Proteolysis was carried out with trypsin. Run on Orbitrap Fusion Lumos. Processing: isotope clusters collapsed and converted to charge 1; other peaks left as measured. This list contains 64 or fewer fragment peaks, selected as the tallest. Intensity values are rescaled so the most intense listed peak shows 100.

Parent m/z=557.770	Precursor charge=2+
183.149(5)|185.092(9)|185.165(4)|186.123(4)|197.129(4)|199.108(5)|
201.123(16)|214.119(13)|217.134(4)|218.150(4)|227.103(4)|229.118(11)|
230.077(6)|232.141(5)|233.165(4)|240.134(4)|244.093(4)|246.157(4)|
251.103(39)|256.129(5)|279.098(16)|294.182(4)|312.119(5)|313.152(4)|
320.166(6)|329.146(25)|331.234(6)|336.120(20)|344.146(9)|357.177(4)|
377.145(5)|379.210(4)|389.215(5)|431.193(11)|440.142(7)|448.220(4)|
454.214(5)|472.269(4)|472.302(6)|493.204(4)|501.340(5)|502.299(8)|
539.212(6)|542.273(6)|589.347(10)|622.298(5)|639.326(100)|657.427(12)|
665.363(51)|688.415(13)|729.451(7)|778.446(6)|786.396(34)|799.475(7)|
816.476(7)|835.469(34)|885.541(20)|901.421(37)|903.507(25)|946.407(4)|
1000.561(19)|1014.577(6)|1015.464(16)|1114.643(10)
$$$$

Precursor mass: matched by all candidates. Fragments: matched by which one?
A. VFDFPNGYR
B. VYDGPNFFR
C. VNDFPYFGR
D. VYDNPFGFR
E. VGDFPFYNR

C (VNDFPYFGR).

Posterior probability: 99%
Marked peaks: {"232.141": "y2", "379.210": "y3", "542.273": "y4", "639.326": "y5", "320.166": "y5(2+)", "786.396": "y6", "901.421": "y7", "1015.464": "y8", "214.119": "b2", "329.146": "b3", "622.298": "y5-NH3", "312.119": "b3-NH3", "186.123": "a2", "377.145": "int NDF"}